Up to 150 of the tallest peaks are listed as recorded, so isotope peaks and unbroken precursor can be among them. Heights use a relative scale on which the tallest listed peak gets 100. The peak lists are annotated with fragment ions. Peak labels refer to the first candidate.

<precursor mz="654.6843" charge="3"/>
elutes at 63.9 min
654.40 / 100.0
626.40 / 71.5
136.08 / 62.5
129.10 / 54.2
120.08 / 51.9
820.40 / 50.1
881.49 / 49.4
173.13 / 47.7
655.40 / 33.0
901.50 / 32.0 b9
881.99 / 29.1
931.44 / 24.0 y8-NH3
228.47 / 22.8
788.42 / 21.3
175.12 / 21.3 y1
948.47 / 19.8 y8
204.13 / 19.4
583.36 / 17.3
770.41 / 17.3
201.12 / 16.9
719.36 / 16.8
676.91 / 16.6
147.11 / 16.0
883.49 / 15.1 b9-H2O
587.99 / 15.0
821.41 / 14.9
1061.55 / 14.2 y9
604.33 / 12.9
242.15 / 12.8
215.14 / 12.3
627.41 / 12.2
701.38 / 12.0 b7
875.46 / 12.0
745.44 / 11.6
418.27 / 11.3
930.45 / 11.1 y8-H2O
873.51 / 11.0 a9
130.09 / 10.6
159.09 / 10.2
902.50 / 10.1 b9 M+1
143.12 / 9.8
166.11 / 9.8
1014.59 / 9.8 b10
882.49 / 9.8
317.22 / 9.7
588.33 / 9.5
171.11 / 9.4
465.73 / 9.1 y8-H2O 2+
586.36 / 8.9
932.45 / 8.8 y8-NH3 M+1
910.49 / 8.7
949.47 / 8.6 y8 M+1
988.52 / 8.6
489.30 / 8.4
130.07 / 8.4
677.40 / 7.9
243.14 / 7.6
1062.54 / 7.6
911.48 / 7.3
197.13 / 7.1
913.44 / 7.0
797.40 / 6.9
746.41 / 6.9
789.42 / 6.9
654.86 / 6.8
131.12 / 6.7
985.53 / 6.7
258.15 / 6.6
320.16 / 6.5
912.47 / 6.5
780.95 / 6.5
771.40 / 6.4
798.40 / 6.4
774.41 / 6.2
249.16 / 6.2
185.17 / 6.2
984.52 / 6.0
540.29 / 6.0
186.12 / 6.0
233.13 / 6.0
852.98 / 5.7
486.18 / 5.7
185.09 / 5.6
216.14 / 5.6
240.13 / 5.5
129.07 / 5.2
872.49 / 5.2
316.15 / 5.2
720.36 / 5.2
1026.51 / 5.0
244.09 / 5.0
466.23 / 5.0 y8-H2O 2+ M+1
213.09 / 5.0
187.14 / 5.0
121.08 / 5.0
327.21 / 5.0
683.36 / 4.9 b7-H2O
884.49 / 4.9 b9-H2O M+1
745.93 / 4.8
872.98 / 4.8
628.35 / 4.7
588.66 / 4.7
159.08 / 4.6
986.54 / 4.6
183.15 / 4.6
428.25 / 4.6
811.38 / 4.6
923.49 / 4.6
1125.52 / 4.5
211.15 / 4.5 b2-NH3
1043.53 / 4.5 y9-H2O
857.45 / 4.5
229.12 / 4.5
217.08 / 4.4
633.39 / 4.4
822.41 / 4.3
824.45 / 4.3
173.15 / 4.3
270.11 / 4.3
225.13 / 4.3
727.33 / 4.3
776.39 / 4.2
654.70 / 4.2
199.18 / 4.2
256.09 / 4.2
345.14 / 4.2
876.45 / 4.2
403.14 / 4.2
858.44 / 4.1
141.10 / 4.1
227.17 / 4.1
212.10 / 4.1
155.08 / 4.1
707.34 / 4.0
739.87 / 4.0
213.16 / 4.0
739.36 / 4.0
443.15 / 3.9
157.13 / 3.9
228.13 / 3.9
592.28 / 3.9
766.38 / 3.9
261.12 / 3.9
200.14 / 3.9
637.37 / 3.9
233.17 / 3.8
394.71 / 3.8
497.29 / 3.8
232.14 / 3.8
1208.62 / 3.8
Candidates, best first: {"KVIGSSELSIDESETVIR": "likely", "KVIGSSESLIDESETVIR": "long shot"}
Precursor neutral mass: 1961.031 Da

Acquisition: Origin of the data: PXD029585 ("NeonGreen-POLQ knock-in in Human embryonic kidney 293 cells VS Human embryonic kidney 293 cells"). Source species: Homo sapiens. Experimental condition: strain: HEK-293T; material: nuclear extract; extract: mNeonGreen-Trap immunoprecipitation. Digestion: trypsin. These are HCD spectra acquired on Orbitrap Exploris 480.